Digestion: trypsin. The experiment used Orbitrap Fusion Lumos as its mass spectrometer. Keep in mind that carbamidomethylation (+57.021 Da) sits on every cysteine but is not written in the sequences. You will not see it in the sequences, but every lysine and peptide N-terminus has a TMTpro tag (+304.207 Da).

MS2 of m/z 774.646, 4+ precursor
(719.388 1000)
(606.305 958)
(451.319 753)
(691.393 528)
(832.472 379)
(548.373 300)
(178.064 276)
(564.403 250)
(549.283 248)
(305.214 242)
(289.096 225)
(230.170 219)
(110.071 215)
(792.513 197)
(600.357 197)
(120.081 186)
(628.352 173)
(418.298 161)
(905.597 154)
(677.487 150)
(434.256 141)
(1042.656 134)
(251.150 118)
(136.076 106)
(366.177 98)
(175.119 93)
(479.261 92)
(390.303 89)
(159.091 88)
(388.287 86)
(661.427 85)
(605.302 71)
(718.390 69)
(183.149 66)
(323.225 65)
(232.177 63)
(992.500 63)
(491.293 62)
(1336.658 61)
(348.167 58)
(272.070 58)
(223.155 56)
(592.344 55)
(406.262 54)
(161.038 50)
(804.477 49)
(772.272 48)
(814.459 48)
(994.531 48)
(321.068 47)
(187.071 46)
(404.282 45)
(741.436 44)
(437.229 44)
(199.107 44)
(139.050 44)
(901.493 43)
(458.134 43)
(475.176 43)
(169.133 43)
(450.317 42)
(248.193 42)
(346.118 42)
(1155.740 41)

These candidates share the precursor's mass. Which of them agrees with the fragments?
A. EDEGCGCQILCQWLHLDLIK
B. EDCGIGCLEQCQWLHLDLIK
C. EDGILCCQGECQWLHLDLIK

The answer is C. Match counts for b and y ions: 9 for A, 9 for B and 13 for C.

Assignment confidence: 99%
Marked peaks:
451.319	y(1) +K
564.403	y(2) +I
677.487	y(3) +L
792.513	y(4) +D
905.597	y(5) +L
1042.656	y(6) +H
1155.740	y(7) +L
434.256	b(1) +E
549.283	b(2) +D
606.305	b(3) +G
719.388	b(4) +I
832.472	b(5) +L
992.500	b(6) +C
814.459	b(5)-H2O
406.262	a(1)
691.393	a(4)
804.477	a(5)
187.071	int(GE)
223.155	int(LH-CO)
251.150	int(LH)
289.096	int(CQ)
321.068	int(CC)
346.118	int(CQG)
366.177	int(HLD)
437.229	int(WLH)
475.176	int(CQW)
479.261	int(LHLD)
110.071	immonium H
159.091	immonium W
305.214	whole tag